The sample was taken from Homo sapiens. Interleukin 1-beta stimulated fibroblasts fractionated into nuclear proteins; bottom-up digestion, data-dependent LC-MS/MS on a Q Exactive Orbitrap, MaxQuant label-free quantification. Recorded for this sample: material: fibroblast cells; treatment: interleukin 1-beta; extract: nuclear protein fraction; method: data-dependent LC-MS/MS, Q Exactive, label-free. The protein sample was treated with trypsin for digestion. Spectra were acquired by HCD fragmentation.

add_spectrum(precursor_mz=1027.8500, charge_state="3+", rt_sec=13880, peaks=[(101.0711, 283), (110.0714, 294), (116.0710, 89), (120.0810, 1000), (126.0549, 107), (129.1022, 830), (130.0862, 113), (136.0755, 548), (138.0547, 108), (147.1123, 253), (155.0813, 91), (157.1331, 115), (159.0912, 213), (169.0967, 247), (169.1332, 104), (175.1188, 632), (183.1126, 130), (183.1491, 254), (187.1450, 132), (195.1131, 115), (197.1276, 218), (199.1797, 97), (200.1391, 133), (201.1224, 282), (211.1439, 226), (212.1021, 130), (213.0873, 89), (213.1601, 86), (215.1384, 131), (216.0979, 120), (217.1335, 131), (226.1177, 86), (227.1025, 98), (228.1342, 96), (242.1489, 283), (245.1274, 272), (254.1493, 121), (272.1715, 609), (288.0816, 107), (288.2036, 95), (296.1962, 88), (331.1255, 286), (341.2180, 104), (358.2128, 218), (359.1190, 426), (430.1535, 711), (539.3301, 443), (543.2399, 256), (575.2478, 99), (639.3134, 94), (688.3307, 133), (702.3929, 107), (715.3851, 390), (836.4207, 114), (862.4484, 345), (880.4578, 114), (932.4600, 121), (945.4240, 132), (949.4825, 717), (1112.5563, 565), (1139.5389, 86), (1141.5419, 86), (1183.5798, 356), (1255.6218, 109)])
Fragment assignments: y1 at 175.1188, y2 at 288.2036, y6 at 715.3851, y7 at 862.4484, y8 at 949.4825, y9 at 1112.5563, y10 at 1183.5798, b2 at 216.0979, b3 at 331.1255, b5 at 575.2478, b6 at 688.3307, b8 at 945.4240, y8-NH3 at 932.4600, internal PFI at 358.2128, imm(Q) at 101.0711, imm(F) at 120.0810, imm(Y) at 136.0755
Sequence: TNDPFIQEVALVTLGN(deam)NAAYSFNQNAIR
P(correct): 45%
Next best: TNDPFIQEVALVTLGNN(deam)AAYSFNQNAIR (confidence 30%); TNDPFIQEVALVTLGNNAAYSFNQNAIR as its M+1 isotope (confidence 15%)
Organism: Homo sapiens
Measured neutral mass: 3080.528 Da